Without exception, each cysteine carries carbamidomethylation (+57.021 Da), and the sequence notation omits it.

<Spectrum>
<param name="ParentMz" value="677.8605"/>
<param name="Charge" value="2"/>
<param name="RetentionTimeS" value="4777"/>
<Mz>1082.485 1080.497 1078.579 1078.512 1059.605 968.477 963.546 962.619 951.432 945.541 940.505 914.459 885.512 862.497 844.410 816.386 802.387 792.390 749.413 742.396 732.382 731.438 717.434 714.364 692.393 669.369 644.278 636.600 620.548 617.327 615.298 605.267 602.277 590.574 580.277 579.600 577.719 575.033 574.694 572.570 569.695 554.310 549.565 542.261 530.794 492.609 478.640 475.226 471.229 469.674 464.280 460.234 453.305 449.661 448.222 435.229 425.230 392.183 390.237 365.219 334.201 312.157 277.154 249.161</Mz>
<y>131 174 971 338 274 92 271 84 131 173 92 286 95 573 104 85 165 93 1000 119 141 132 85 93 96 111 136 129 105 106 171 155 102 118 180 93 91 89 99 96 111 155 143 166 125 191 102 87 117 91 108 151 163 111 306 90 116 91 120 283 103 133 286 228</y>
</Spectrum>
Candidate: YIDTLGLDVFAK
Certainty: 0.99
Runners-up: none close
Modifications: none
Matched intensity: 40%
Backbone bonds with an ion: 7 of 11
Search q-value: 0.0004
Peak labels: 365.219 (y3) | 464.280 (y4) | 692.393 (y6) | 749.413 (y7) | 862.497 (y8) | 963.546 (y9) | 1078.579 (y10) | 277.154 (b2) | 392.183 (b3) | 732.382 (y7-NH3) | 945.541 (y9-H2O) | 530.794 (y10-H2O^2) | 475.226 (b4-H2O) | 249.161 (a2)

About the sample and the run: Enzyme used for proteolysis: trypsin. Data were collected on timsTOF Pro.